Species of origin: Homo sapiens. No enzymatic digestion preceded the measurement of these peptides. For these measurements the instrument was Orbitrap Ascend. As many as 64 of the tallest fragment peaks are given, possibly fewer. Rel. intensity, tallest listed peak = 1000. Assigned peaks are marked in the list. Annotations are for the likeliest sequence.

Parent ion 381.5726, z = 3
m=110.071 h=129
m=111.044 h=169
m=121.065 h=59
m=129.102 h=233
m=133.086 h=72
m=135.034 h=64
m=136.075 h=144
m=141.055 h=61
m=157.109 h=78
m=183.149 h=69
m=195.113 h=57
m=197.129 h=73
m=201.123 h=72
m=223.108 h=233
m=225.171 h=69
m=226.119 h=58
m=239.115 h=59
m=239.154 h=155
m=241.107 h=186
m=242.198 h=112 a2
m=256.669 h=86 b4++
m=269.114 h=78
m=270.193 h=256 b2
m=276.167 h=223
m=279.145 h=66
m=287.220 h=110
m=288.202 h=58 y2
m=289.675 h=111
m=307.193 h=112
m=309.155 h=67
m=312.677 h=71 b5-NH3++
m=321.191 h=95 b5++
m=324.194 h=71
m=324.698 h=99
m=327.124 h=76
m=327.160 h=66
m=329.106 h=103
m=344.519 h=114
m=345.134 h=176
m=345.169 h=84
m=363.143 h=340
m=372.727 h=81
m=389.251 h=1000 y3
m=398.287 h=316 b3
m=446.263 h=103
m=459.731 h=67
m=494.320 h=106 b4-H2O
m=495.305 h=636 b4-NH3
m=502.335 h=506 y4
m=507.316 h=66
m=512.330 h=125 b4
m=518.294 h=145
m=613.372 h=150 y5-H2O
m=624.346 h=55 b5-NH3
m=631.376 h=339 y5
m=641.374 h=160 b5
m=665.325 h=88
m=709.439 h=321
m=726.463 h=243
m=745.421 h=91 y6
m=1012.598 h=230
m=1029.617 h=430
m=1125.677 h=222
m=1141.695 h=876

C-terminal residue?
Leucine or isoleucine (L/I)

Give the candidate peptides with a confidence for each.
RLKNEITRL - 99%

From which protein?
Cullin-associated NEDD8-dissociated protein 1 (CAND1, Q86VP6), residues 618 to 626.